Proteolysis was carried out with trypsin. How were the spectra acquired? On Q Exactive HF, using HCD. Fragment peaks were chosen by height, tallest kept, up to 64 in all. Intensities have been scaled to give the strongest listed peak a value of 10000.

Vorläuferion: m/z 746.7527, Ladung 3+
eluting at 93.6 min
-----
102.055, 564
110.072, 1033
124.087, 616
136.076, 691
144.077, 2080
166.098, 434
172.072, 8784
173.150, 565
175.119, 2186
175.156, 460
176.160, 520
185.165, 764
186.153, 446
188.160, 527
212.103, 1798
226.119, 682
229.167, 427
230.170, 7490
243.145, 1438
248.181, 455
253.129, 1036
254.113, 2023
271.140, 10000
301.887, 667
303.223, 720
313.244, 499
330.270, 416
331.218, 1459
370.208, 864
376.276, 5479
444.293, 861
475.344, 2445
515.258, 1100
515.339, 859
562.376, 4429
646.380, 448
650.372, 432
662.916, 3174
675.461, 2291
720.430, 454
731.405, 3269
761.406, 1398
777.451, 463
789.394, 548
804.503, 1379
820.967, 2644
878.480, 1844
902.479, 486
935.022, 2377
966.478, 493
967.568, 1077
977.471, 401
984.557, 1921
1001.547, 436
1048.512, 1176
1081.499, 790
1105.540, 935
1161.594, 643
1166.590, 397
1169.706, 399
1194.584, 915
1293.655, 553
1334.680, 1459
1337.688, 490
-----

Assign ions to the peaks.
b3 (271.140); b2 (172.072); cleaved tag (230.170); y1 (376.276); y3 (562.376); y7++ (662.916); y10++ (820.967); y2 (475.344); y12++ (935.022); y4 (675.461); a2 (144.077); b3-NH3 (254.113); y13++ (984.557); y11++ (878.480); a3 (243.145); y5 (804.503); y6 (967.568); b3-H2O (253.129); b4 (370.208); Y immonium (136.076); E immonium (102.055); y9++ (777.451); y8++ (720.430); K[TMT6plex]YE internal (650.372)

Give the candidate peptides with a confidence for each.
1. NGVVLDSNDK[TMT6plex]YEISVK[TMT6plex] (very high)